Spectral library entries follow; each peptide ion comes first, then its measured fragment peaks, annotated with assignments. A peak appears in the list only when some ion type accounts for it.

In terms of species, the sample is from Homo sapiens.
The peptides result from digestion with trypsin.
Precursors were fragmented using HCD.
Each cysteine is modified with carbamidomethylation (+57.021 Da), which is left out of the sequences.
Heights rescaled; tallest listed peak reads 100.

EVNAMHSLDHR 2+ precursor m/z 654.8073
mz: 102.056, int: 7.0 [a1]
mz: 110.072, int: 10.2 [immonium H]
mz: 129.112, int: 2.9 [immonium R]
mz: 158.093, int: 3.9 [y1-NH3]
mz: 175.119, int: 36.9 [y1]
mz: 186.088, int: 2.8 [int NA]
mz: 201.124, int: 12.3 [a2]
mz: 294.168, int: 2.9 [y2-H2O]
mz: 312.178, int: 100.0 [y2]
mz: 325.149, int: 7.2 [b3-H2O]
mz: 343.161, int: 4.3 [b3]
mz: 382.692, int: 3.7 [y6++]
mz: 396.188, int: 7.6 [b4-H2O]
mz: 414.198, int: 9.5 [b4]
mz: 453.206, int: 6.8 [int HSLD]
mz: 483.730, int: 2.7 [y8++]
mz: 540.287, int: 3.4 [y4]
mz: 540.747, int: 14.8 [y9++]
mz: 590.289, int: 3.9 [y10++]
mz: 627.323, int: 21.5 [y5]
mz: 645.808, int: 48.1 [parent-H2O++]
mz: 682.294, int: 3.8 [b6]
mz: 751.315, int: 2.8 [b7-H2O]
mz: 764.380, int: 23.9 [y6]
mz: 769.331, int: 4.0 [b7]
mz: 895.421, int: 13.9 [y7]
mz: 979.431, int: 7.9 [b9-H2O]
mz: 997.440, int: 25.4 [b9]
mz: 1080.506, int: 3.2 [y9]
Match confidence: 0.99